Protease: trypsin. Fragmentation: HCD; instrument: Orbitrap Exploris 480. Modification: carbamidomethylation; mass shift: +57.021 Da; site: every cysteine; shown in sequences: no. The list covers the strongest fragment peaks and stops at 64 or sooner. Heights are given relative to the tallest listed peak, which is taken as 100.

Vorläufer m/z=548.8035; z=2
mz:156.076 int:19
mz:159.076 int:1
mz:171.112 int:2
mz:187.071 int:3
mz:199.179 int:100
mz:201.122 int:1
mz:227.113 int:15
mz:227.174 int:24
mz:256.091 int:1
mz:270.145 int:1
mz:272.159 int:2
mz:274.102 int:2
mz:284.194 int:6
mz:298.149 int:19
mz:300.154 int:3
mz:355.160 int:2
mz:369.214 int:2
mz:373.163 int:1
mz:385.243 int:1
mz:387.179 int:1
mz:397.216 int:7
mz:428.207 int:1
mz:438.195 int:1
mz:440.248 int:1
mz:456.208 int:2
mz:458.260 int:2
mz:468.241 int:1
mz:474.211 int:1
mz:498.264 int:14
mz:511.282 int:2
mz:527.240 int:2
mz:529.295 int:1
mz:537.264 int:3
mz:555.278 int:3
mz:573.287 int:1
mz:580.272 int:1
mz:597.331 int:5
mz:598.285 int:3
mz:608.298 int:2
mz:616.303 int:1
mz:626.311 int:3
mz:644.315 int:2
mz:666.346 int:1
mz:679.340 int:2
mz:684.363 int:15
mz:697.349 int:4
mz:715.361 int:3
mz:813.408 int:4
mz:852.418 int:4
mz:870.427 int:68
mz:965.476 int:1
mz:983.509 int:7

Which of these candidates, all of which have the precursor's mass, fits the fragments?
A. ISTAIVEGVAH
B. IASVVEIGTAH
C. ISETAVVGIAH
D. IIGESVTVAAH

Answer: D

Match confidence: very strong
Ion assignments: y1 (156.076); y2 (227.113); y3 (298.149); y4 (397.216); y5 (498.264); y6 (597.331); y7 (684.363); y8 (813.408); y9 (870.427); y10 (983.509); b2 (227.174); b3 (284.194); y7-H2O (666.346); y9-H2O (852.418); a2 (199.179); int GE-CO (159.076); int IG (171.112); int GE (187.071); int VT (201.122); int GES-H2O (256.091); int TVA (272.159); int GES (274.102); int IGE (300.154)